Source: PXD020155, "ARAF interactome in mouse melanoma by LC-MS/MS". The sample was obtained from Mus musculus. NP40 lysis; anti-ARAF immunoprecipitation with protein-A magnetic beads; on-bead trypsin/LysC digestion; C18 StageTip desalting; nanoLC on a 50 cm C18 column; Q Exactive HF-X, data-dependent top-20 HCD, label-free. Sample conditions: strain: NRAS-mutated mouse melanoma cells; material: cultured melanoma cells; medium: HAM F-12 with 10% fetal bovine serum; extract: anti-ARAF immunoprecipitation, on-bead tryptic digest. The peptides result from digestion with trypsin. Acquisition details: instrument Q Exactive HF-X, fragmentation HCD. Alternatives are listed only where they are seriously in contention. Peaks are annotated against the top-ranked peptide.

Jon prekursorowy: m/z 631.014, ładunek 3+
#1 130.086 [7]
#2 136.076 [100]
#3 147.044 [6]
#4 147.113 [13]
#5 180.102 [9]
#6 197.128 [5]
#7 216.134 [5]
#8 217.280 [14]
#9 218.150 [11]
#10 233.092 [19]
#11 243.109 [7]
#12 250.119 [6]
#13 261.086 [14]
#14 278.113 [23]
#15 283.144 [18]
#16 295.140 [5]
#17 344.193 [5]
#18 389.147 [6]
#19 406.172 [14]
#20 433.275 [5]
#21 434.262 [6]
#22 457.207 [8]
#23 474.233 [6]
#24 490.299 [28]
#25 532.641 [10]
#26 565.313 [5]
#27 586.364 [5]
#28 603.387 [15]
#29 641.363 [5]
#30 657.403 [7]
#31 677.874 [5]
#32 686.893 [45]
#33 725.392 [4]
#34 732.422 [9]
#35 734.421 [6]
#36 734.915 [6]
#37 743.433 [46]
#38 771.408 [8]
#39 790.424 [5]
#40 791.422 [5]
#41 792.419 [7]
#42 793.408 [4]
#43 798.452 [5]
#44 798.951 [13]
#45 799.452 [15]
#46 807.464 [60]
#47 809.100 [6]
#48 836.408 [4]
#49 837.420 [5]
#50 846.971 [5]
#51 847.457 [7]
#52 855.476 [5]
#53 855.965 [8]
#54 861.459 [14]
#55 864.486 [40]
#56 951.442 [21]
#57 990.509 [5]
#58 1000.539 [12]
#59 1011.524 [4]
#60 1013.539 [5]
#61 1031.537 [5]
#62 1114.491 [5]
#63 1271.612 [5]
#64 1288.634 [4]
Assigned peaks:
| m/z | ion |
|---|---|
| 147.113 | y1 |
| 218.150 | y2 |
| 433.275 | y4 |
| 490.299 | y5 |
| 603.387 | y6 |
| 732.422 | y7 |
| 861.459 | y8 |
| 990.509 | y9 |
| 686.893 | y12²⁺ |
| 743.433 | y13²⁺ |
| 807.464 | y14²⁺ |
| 864.486 | y15²⁺ |
| 278.113 | b2 |
| 406.172 | b3 |
| 130.086 | y1-NH3 |
| 734.421 | y13-H2O²⁺ |
| 734.915 | y13-NH3²⁺ |
| 798.452 | y14-H2O²⁺ |
| 798.951 | y14-NH3²⁺ |
| 855.476 | y15-H2O²⁺ |
| 855.965 | y15-NH3²⁺ |
| 261.086 | b2-NH3 |
| 389.147 | b3-NH3 |
| 771.408 | b6-NH3 |
| 1013.539 | b8-NH3 |
| 1271.612 | b10-NH3 |
| 250.119 | a2 |
| 216.134 | internal-SK |
| 243.109 | internal-NQ |
| 344.193 | internal-GSKA |
| 136.076 | imm(Y) |
| 799.452 | y14-NH3²⁺ isotope |
Ranking:
- YNQILRIEEELGSKAK, confident, 99%
Formula: C83H139N23O27
Calculated monoisotopic mass: 1890.0211 Da
Matched intensity: 70%
Backbone bonds with an ion: 12 of 15
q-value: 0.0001
From protein: Alpha-enolase (Eno1, P17182)
Species: Mus musculus
Residues the ladder does not order: L5-I7, S13-K14